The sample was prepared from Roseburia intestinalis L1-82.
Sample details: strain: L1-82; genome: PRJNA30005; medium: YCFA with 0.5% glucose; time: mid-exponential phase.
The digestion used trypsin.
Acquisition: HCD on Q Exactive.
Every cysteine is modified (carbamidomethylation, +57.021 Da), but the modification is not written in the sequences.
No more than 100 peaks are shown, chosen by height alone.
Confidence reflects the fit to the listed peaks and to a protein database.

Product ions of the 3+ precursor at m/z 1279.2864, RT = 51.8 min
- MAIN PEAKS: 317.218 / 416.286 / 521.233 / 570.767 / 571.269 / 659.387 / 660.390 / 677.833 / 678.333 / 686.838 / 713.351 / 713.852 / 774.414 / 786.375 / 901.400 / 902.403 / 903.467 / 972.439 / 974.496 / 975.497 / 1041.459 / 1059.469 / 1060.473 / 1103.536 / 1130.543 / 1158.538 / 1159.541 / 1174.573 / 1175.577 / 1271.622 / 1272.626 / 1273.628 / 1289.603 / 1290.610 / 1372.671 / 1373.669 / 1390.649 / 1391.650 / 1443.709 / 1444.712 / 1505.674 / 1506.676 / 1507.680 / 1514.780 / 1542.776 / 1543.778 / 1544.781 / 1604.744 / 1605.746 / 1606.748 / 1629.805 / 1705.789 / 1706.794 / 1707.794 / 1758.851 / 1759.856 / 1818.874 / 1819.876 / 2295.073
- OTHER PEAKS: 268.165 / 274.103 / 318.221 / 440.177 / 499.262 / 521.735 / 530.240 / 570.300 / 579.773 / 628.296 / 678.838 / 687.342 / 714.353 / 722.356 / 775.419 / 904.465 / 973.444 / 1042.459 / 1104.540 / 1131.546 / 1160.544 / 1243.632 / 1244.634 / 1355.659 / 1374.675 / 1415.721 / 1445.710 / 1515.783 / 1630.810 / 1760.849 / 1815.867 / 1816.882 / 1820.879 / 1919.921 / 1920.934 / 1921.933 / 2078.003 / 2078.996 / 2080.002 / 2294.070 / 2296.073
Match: VRNEASEDASVITAVSEGTTLTVDTDAEAEDGWVAVK (prob. 99%)
Formula: C161H259N43O65 | Calculated monoisotopic mass: 3834.8283 Da | Mass error: +2.4 ppm | Explained intensity: 97% | Cleavages seen: 28 of 36 | Organism: Roseburia intestinalis | Measured neutral mass: 3834.837 Da
Fragment matches: 1158.54 b11+, 1542.78 b15+, 1505.67 y14+, 1271.62 b12+, 1543.78 b15+ isotope, 1705.79 y16+, 1706.79 y16+ isotope, 1506.68 y14+ isotope, 659.39 y6+, 317.22 y3+, 901.40 b8+, 1272.63 b12+ isotope, 1443.71 b14+, 416.29 y4+, 1604.74 y15+, 1159.54 b11+ isotope, 1605.75 y15+ isotope, 974.50 y9+, 1059.47 b10+, 1444.71 b14+ isotope, 677.83 b13-H2O++, 1174.57 y11+, 1372.67 b13+, 1390.65 y13+, 1507.68 y14+ 2nd isotope, 713.35 b14-H2O++, 1544.78 b15+ 2nd isotope, 1707.79 y16+ 2nd isotope, 774.41 y7+, 1758.85 b17+, 570.77 b11-H2O++, 1130.54 a11+, 1819.88 y17+ isotope, 521.23 b10-H2O++, 1818.87 y17+, 972.44 b9+, 678.33 b13-H2O++ isotope, 713.85 b14-H2O++ isotope, 1289.60 y12+, 660.39 y6+ isotope, 1175.58 y11+ isotope, 1391.65 y13+ isotope, 1103.54 y10+, 1514.78 a15+, 902.40 b8+ isotope, 1759.86 b17+ isotope, 1041.46 b10-H2O+, 975.50 y9+ isotope, 686.84 b13++, 1373.67 b13+ isotope, 1060.47 b10+ isotope, 786.38 b7+, 571.27 b11-H2O++ isotope, 1606.75 y15+ 2nd isotope, 2295.07 y22+ isotope, 1273.63 b12+ 2nd isotope, 1629.81 b16+, 1290.61 y12+ isotope, 1515.78 a15+ isotope, 570.30 b5+, 1243.63 a12+, 1919.92 y18+, 1920.93 y18+ isotope, 1760.85 b17+ 2nd isotope, 530.24 b10++, 1160.54 b11+ 2nd isotope, 2078.00 y20+, 1131.55 a11+ isotope, 1815.87 b18+, 1445.71 b14+ 2nd isotope, 2294.07 y22+, 1630.81 b16+ isotope, 2079.00 y20+ isotope, 579.77 b11++, 687.34 b13++ isotope, 722.36 b14++, 2296.07 y22+ 2nd isotope, 1244.63 a12+ isotope, 521.74 b10-H2O++ isotope, 318.22 y3+ isotope, 1820.88 y17+ 2nd isotope, 1104.54 y10+ isotope, 274.10 internal DAS, 1415.72 a14+, 1921.93 y18+ 2nd isotope, 499.26 b4+, 1042.46 b10-H2O+ isotope, 2080.00 y20+ 2nd isotope, 678.84 b13-H2O++ 2nd isotope, 714.35 b14-H2O++ 2nd isotope, 1816.88 b18+ isotope, 775.42 y7+ isotope, 973.44 b9+ isotope, 1374.68 b13+ 2nd isotope